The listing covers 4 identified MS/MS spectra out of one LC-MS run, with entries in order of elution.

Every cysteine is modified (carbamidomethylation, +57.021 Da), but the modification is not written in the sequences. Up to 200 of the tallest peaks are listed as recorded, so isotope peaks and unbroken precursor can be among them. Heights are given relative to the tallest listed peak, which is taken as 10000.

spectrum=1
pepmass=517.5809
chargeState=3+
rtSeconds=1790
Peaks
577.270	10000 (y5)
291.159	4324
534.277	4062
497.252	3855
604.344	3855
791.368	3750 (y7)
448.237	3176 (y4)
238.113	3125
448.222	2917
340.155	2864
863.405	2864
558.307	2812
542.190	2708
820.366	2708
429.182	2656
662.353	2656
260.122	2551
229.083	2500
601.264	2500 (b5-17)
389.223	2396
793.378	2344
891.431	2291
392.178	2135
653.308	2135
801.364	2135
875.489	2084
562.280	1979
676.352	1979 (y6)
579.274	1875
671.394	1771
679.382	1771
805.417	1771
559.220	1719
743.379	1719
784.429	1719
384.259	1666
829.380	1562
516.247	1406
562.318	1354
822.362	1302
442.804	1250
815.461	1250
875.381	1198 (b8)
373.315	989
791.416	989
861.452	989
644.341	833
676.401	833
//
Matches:
  M[+15.9949]KDLNAADVEAAMR [probable]
Elemental formula: C62H107N19O23S2 | Share of listed intensity explained: 20% | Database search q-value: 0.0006 | Source protein: Large ribosomal subunit protein uL11 (rplK, Q57CP4) | Organism: Brucella abortus

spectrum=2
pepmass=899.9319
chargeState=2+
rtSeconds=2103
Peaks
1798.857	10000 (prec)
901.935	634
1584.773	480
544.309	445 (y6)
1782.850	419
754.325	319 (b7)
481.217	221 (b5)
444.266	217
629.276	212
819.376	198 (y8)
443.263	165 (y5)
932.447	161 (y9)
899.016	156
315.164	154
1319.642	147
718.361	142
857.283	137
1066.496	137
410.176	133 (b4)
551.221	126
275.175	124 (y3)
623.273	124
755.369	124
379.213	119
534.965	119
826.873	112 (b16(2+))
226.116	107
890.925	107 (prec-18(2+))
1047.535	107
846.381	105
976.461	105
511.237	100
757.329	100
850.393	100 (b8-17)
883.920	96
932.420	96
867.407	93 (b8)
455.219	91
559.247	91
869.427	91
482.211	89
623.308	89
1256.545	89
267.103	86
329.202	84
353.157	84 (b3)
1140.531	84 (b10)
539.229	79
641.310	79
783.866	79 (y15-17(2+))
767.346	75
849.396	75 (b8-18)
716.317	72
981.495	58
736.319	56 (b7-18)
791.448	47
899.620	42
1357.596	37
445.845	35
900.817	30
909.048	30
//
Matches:
  SQHGAWSILCDTPAGAK [probable]
Elemental formula: C77H119N23O25S | Share of listed intensity explained: 69% | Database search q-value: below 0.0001 | Source protein: Invasion associated locus B family protein (BruAb1_0488, Q57EQ1) | Organism: Brucella abortus

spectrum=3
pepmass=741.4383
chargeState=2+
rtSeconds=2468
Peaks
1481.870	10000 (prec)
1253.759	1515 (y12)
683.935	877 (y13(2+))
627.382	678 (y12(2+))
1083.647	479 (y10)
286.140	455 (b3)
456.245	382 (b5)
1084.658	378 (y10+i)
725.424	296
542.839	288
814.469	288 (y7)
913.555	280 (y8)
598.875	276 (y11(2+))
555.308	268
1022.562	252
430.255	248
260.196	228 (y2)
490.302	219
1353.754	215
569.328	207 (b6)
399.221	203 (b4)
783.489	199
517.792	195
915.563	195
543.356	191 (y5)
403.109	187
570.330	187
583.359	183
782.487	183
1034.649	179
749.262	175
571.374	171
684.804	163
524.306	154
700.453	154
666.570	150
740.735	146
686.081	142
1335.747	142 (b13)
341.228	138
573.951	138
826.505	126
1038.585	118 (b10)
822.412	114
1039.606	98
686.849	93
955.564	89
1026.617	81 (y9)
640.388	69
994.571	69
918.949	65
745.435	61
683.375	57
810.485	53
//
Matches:
  DIGLGLVDRVPSLK [confident]
Elemental formula: C66H116N18O20 | Share of listed intensity explained: 75% | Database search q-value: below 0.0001 | Source protein: UbiH/COQ6 monooxygenase family (BruAb1_1875, Q57AZ7) | Organism: Brucella abortus

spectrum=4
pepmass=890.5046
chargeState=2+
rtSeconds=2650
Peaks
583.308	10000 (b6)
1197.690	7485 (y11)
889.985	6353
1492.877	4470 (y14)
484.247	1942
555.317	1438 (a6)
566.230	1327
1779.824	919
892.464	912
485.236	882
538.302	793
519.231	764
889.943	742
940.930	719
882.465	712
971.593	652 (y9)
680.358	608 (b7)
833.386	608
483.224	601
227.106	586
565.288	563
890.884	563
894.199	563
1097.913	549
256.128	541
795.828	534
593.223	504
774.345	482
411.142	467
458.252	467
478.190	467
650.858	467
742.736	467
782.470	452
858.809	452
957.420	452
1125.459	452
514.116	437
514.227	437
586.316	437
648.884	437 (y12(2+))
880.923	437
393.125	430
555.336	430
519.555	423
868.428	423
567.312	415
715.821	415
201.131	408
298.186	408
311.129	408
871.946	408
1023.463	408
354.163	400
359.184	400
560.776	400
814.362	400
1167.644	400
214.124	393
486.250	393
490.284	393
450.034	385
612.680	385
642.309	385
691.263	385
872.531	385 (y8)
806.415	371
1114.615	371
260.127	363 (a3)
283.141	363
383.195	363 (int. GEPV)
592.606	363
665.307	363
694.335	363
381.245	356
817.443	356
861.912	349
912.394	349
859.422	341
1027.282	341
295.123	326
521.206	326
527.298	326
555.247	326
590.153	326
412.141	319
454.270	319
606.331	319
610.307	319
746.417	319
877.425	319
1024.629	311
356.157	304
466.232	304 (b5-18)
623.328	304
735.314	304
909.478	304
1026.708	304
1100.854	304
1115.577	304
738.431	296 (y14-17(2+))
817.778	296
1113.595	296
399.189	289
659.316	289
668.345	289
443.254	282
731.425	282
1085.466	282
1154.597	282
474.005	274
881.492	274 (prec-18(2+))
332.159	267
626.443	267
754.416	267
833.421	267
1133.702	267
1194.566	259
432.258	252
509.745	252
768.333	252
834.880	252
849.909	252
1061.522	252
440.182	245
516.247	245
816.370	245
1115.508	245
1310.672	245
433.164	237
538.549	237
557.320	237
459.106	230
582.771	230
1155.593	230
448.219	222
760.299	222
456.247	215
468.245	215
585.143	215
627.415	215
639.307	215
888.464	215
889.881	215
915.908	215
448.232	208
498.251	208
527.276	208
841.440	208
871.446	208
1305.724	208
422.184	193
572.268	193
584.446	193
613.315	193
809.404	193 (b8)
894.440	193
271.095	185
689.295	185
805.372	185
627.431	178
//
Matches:
  TGEPVVPEVM[+15.9949]VPLVGLK [probable]
Elemental formula: C81H138N18O24S | Share of listed intensity explained: 31% | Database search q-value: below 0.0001 | Source protein: Pyruvate, phosphate dikinase (ppdK, Q57EM2) | Organism: Brucella abortus

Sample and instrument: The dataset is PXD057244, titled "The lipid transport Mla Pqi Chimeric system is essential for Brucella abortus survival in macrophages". Sample species: Brucella abortus. The study characterises Mpc, a lipid transport complex with homology to the Mla and Pqi systems, in Brucella abortus, looking at its roles in envelope stress tolerance, macrophage survival and outer membrane vesicle lipid composition. This proteomics dataset is a Strep-tag pull-down of MpcA from a strain carrying chromosomal MpcA-StrepTag, used to identify its interaction partners. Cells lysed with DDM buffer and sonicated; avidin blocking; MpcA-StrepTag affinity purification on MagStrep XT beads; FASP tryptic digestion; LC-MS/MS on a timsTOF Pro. Sample conditions: material: cell lysate; extract: Strep-tag affinity pull-down of MpcA (MagStrep XT beads). Peptides were produced with trypsin as the protease. The data come from timsTOF Pro.